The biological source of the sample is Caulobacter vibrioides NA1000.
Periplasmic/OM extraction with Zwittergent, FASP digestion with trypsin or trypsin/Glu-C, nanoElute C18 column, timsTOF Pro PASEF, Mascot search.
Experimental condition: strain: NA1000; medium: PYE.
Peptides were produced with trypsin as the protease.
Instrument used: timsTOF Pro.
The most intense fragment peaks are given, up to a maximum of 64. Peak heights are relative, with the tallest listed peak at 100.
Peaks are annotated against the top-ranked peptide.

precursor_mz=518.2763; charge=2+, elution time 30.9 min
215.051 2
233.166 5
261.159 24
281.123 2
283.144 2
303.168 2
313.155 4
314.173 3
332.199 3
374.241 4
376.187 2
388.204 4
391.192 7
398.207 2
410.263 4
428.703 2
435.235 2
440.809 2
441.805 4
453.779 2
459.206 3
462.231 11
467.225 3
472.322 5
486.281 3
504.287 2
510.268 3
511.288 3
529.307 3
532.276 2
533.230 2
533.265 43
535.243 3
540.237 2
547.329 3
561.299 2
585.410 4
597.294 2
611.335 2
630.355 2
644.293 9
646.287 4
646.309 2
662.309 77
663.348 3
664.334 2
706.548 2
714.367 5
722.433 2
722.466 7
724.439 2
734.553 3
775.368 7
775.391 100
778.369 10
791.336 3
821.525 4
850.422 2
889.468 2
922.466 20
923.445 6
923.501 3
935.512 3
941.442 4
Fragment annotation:
y3 +SER	391.192
y4 +A	462.231
y5 +A	533.265
y6 +E	662.309
y7 +L	775.391
y7²⁺	388.204
y8 +F	922.466
b2 +LF	261.159
b3 +L	374.241
y6-H2O	644.293
a2	233.166
internal-LEA	314.173
Call: LFLEAASER
Match confidence: confident
PTMs: none; Calculated monoisotopic mass: 1034.5397 Da; Mass error: -1.6 ppm; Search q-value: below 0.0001; From protein: DNA replication and repair protein RecF (recF, B8GXP9); Precursor neutral mass: 1034.538 Da; Order taken from the database: S7-R9